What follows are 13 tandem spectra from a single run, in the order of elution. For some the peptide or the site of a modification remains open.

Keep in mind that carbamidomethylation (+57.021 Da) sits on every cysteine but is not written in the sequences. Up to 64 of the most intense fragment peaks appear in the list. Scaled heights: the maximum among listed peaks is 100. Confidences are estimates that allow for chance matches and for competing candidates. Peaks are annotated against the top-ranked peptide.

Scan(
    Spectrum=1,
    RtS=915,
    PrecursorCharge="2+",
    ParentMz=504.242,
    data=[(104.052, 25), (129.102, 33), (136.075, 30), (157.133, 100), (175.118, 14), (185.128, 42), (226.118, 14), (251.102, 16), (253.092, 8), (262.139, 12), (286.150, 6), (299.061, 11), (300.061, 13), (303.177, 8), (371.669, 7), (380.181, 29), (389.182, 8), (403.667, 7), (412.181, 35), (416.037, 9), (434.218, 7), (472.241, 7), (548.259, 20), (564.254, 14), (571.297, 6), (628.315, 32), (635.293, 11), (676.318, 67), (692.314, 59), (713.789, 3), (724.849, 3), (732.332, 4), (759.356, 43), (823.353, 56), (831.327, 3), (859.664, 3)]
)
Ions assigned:
104.052	Imm-M
157.133	a2
175.118	y1
185.128	b2
286.150	y2-NH3
303.177	y2
389.182	LMGS internal
403.667	y7-NH3++
412.181	y7++
434.218	y3
548.259	y4
635.293	y5
692.314	y6
823.353	y7
Suggested sequence: ALMGSNMQR (95%)

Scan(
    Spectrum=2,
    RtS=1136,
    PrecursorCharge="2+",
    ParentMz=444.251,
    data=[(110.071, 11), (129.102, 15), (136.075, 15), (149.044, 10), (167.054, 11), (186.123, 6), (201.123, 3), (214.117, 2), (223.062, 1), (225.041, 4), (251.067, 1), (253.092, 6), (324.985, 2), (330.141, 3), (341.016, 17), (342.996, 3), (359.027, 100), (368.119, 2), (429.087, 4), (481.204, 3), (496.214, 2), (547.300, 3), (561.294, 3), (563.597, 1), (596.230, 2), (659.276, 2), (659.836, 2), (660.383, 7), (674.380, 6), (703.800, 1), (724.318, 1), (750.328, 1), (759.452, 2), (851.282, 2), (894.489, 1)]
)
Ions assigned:
186.123	a2
214.117	b2
561.294	y5
674.380	y6
Suggested sequence: NVLVESAR (30%); or another sequence or form (70%)

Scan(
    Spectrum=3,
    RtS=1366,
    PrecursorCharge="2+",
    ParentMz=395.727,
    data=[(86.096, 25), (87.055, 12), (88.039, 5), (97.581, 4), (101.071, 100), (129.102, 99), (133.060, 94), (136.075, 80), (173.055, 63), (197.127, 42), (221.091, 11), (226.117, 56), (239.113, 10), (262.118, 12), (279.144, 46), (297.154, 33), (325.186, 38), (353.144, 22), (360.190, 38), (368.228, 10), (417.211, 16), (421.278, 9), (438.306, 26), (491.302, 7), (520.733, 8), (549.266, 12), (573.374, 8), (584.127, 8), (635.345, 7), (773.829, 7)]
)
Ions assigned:
86.096	Imm-L/I
87.055	Imm-N
133.060	y1
136.075	Imm-Y
173.055	y2-NH3
353.144	y3
360.190	PVY internal
417.211	PVYG internal
421.278	b4-NH3
438.306	b4
549.266	y5
Suggested sequence: KLPVYGN (40%); or another sequence or form (60%)

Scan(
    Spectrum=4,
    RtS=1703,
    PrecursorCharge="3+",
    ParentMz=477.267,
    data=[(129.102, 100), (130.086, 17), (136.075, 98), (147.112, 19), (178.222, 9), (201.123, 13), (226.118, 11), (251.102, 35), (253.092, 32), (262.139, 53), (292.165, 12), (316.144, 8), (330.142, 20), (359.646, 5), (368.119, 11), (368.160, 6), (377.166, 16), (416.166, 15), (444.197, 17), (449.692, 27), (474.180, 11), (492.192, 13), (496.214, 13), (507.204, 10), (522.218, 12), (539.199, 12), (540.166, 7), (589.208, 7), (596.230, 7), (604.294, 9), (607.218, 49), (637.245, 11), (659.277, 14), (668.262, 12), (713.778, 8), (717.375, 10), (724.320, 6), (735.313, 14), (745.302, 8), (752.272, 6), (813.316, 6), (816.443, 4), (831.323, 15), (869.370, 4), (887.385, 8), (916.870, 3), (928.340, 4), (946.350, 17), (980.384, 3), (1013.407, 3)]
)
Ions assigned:
129.102	y1-H2O
130.086	y1-NH3
147.112	y1
604.294	y5
717.375	y6
816.443	y7
Suggested sequence: KVGESIVINDDIK (80%); or another sequence or form (20%)

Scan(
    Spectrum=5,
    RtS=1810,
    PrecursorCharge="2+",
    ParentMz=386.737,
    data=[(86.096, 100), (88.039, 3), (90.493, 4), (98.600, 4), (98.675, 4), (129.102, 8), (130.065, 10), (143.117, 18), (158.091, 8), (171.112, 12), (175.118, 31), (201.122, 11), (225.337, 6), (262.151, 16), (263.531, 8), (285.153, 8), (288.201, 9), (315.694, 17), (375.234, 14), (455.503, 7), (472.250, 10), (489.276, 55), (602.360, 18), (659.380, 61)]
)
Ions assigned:
86.096	Imm-L/I
143.117	a2
158.091	y1-NH3
171.112	b2
175.118	y1
201.122	SL internal
285.153	GLN internal
288.201	y2
375.234	y3
472.250	y4-NH3
489.276	y4
602.360	y5
659.380	y6
Suggested sequence: LGLNSLR (98%)

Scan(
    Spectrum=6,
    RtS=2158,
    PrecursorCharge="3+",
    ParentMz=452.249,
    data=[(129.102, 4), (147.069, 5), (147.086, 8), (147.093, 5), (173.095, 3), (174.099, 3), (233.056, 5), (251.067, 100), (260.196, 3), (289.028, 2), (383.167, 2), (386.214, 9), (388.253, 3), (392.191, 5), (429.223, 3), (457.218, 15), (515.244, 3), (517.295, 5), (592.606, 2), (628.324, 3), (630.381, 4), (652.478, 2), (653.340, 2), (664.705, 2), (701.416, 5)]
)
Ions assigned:
386.214	y3
515.244	b5
628.324	b6
Suggested sequence: DGDKVLIDIPNR (45%); or another sequence or form (55%)
Likely also present: HVGYPVALEGALK (3+, m/z 451.92): y2 260.196, y4 388.253, b4 457.218, y5 517.295, y6 630.381, b6 653.340, y7 701.416

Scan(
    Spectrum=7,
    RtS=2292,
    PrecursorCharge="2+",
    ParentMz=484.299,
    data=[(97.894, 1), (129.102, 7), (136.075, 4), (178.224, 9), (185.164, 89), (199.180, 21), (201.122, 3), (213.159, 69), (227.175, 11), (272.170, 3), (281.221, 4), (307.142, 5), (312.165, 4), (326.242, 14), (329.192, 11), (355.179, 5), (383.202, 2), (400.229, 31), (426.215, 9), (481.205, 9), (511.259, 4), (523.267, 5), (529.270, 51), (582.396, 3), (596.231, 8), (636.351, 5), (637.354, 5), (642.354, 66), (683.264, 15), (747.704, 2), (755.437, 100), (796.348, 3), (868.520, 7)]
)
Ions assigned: nothing assigned
Suggested sequence: unidentified

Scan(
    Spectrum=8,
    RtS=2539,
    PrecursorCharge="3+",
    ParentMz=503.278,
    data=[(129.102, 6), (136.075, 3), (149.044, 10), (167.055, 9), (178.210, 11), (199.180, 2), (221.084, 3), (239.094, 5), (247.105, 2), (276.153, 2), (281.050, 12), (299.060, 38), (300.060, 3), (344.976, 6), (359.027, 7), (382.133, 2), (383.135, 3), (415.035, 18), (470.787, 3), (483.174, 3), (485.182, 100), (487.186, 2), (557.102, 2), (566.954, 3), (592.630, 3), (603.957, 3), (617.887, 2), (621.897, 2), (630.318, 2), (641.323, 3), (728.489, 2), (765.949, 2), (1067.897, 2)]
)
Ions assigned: nothing assigned
Suggested sequence: unidentified

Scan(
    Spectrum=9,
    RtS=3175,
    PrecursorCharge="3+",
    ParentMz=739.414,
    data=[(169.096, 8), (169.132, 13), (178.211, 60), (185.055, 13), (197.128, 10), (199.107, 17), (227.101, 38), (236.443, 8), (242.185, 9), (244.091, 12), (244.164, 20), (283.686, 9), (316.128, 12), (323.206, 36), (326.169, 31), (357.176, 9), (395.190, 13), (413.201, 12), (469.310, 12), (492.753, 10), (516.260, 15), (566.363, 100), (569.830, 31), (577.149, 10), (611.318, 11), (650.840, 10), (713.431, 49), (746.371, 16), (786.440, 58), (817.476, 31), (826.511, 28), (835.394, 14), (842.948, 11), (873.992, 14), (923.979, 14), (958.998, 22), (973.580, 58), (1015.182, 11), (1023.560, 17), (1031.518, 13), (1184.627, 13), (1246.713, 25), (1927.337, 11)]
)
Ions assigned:
357.176	b4
650.840	b12++
817.476	y8
873.992	y16++
1023.560	y19++
Suggested sequence: AVEGLFNVKVENVSTVNVLGK (75%); or another sequence or form (25%)

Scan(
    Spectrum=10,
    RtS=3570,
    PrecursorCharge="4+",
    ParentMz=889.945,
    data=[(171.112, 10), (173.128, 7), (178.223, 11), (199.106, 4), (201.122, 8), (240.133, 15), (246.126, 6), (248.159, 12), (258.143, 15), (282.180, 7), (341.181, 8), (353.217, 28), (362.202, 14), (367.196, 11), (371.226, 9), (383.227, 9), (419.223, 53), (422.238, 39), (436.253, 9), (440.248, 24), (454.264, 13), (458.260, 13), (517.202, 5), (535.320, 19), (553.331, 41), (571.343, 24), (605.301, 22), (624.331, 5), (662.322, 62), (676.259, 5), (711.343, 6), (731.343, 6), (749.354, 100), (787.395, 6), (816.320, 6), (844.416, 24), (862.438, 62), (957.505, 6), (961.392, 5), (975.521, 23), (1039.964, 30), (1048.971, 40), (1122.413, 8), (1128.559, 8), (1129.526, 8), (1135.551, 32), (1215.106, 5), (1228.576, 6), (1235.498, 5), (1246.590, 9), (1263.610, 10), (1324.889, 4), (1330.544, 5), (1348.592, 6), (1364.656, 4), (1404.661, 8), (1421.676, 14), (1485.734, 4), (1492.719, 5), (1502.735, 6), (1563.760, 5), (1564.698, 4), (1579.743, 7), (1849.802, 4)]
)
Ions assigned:
367.196	y3
624.331	y6
787.395	y7
844.416	y8
957.505	y9
1128.559	y11
1129.526	b10
1215.106	b24++
1263.610	b25-NH3++
1485.734	y15-NH3
1502.735	y15
Suggested sequence: GDFKPNVNEQPGSASVVQSISSSLNGIGYSGIGYK (60%); or another sequence or form (40%)
Likely also present: VASISLPTSCASAGTQCLISGWGNTK (3+, m/z 889.44): b2 171.112, y2 248.159, b3 258.143, y3 362.202, b4 371.226, y4 419.223, b5 458.260, b6 571.343, y5 605.301, y6 662.322, y7 749.354, y8 862.438, y9 975.521, y10 1135.551, y12 1364.656, y13 1421.676, y14 1492.719, y15 1579.743

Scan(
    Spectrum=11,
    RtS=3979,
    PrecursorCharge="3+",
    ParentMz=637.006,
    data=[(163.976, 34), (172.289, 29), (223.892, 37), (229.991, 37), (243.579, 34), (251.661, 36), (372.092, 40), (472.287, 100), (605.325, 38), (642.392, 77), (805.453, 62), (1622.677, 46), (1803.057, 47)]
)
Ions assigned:
472.287	y4
605.325	b6
642.392	y6
805.453	y7
Suggested sequence: GGITYLLEQEYGISLPR (90%)

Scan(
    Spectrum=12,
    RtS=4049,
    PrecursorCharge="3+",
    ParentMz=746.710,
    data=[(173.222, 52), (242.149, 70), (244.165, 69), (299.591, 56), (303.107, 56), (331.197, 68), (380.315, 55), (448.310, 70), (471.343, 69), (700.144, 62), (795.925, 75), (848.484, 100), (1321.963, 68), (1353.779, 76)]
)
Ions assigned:
244.165	y2
331.197	y3
848.484	y7
Suggested sequence: FAMSSFKDESFILQYLSPK (60%); or another sequence or form (40%)

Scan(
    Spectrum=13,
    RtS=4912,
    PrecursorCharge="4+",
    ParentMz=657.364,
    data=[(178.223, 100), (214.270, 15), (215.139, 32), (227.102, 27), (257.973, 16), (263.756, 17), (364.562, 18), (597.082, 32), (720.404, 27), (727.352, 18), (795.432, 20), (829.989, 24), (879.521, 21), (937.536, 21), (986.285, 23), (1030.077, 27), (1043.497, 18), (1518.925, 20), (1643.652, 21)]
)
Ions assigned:
215.139	a2
795.432	y20+++
829.989	y14++
879.521	y15++
1030.077	y17++
Suggested sequence: ELPEVWDVLAEVIREHPVLLNR (60%); or another sequence or form (40%)

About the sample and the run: Protein digestion was performed with trypsin. The fragmentation method was HCD, and the measurements were made on Orbitrap Fusion Lumos.